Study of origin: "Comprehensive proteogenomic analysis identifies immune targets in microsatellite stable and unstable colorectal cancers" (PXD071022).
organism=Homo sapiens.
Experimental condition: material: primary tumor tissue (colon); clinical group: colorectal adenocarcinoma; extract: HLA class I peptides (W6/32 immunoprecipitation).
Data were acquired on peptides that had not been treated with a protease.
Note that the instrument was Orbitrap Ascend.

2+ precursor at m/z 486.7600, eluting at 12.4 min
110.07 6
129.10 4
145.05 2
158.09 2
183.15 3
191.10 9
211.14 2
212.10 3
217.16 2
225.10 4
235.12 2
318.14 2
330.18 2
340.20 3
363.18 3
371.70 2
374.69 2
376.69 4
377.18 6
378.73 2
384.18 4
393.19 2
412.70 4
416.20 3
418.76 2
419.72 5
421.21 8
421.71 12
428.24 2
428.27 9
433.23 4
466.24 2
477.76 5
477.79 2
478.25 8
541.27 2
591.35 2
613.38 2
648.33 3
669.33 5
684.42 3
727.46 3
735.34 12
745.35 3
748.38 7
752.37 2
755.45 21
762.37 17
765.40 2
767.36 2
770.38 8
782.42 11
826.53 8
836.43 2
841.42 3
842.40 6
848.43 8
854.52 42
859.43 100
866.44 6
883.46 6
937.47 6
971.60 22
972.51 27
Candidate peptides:
- LPNKSNQTA, very high, 99%
Mods: none
Chemical formula: C40H69N13O15
Monoisotopic mass: 971.5036 Da
Precursor mass error: +1.9 ppm
Matched intensity: 52%
Bonds covered: 5 of 8
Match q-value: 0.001
Source protein: LIM and calponin homology domains-containing protein 1 (LIMCH1, Q9UPQ0)
Position in protein: 270-278
Protein's organism: Homo sapiens
Measured neutral mass: 971.505 Da
Assignments: a(2) (183.15), y(2) (191.10), b(2) (211.14), int PN (212.10), int NKS (330.18), int PNK (340.20), y(8)-H2O 2+ (421.21), y(8)-NH3 2+ (421.71), b(8)-H2O 2+ (433.23), prec-NH3 2+ (478.25), int PNKSN (541.27), y(6) (648.33), int PNKSNQ (669.33), y(7)-NH3 (745.35), y(7) (762.37), b(7)-NH3 (765.40), b(7) (782.42), y(8)-H2O (841.42), y(8)-NH3 (842.40), y(8) (859.43), b(8)-NH3 (866.44), b(8) (883.46), prec (972.51)